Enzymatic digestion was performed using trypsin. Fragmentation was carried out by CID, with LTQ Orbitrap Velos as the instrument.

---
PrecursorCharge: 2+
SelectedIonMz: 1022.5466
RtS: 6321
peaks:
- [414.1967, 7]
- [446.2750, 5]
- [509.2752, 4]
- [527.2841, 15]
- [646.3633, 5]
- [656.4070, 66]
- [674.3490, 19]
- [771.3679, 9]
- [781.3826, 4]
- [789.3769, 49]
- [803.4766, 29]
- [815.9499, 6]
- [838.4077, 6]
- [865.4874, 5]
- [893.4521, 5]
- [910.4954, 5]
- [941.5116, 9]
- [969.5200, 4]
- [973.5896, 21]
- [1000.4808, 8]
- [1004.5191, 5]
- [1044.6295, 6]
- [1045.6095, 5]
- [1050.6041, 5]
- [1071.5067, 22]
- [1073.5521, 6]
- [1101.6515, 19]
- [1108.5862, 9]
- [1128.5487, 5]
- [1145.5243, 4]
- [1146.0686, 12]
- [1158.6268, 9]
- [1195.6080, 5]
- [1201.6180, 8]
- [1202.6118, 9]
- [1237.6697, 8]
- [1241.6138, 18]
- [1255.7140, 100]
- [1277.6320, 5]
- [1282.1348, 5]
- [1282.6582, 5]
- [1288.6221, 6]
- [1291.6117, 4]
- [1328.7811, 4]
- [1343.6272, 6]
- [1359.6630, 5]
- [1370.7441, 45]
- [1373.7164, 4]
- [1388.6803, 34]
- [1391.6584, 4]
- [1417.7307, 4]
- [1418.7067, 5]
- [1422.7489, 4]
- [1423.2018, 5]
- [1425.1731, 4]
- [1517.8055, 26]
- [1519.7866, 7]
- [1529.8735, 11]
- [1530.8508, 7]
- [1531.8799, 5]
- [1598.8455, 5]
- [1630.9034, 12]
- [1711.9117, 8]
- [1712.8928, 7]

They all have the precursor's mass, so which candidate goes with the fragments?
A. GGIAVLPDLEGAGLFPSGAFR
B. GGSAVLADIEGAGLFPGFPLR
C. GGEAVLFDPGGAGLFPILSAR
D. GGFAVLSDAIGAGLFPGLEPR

Pick C, GGEAVLFDPGGAGLFPILSAR. b and y ions matched: 0 for A, 0 for B, 23 for C and 1 for D.

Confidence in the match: near certain, 99%
Labelled peaks: b5 (414.20), y4 (446.28), b6-H2O (509.28), b6 (527.28), y6 (656.41), b7 (674.35), b8-H2O (771.37), b8 (789.38), y7 (803.48), y16++ (815.95), y17++ (865.49), y9 (973.59), b11 (1000.48), y10 (1044.63), b12 (1071.51), y11 (1101.65), b13 (1128.55), b14 (1241.61), y13 (1255.71), y14 (1370.74), b15 (1388.68), y15 (1517.81), b17 (1598.85), y16 (1630.90), b18 (1711.91)